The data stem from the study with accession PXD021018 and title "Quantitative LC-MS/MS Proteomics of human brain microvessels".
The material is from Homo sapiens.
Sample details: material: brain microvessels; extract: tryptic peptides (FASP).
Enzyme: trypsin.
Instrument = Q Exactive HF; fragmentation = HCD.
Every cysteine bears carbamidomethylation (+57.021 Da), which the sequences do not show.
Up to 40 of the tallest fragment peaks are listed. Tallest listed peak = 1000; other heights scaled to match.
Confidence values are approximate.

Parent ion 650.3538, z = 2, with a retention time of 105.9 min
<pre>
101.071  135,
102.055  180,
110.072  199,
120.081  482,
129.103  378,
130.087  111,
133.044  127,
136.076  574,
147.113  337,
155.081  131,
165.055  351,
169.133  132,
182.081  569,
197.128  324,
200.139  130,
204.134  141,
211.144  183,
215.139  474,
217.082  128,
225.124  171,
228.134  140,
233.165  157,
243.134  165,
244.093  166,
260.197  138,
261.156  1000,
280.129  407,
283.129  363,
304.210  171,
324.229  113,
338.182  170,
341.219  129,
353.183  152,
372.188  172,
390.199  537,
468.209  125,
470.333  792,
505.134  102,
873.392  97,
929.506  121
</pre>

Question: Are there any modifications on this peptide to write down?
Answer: Nope.

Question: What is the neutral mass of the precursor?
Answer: 1298.693 Da, the result of (m/z minus 1.00728) times 2.

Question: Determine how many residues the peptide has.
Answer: Residue count: 11.

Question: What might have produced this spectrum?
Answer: ELQDCALPLLK, 99%

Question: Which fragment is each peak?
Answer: 101.071 imm Q | 102.055 a1 | 129.103 y1-H2O | 130.087 y1-NH3 | 133.044 imm C(cam) | 147.113 y1 | 215.139 a2 | 225.124 b2-H2O | 243.134 b2 | 260.197 y2 | 324.229 internal-LPL | 353.183 b3-H2O | 468.209 b4-H2O | 470.333 y4 | 929.506 y8